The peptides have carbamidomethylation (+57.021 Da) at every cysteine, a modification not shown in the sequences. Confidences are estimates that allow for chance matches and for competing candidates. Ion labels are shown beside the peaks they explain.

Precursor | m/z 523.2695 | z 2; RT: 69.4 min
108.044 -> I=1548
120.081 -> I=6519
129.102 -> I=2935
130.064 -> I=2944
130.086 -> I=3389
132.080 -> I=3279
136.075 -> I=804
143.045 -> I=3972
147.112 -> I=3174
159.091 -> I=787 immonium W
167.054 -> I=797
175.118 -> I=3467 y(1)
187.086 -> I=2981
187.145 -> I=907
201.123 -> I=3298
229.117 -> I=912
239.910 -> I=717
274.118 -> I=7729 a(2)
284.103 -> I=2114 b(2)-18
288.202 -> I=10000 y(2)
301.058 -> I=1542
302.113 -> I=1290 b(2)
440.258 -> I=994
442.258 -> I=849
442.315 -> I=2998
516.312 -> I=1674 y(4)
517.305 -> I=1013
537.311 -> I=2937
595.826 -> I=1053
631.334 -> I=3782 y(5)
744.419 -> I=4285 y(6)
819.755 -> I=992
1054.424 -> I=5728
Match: DWIDIDLR
ID confidence: 0.99
Matched intensity: 38%
Backbone bonds with an ion: 5 of 7
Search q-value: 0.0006
Protein match: ATPase AAA-type core domain-containing protein (HMPREF9195_00831, A0AA87NRQ6)
Order not shown by the fragments: D1-W2, I5-D6

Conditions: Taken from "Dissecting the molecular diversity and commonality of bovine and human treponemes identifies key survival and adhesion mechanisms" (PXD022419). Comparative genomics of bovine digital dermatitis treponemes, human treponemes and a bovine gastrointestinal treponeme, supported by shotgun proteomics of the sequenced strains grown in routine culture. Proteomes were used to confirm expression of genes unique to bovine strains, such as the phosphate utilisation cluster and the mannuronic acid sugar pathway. Recorded for this sample: material: cell pellet. Protease used: trypsin. Instrument used: Q Exactive.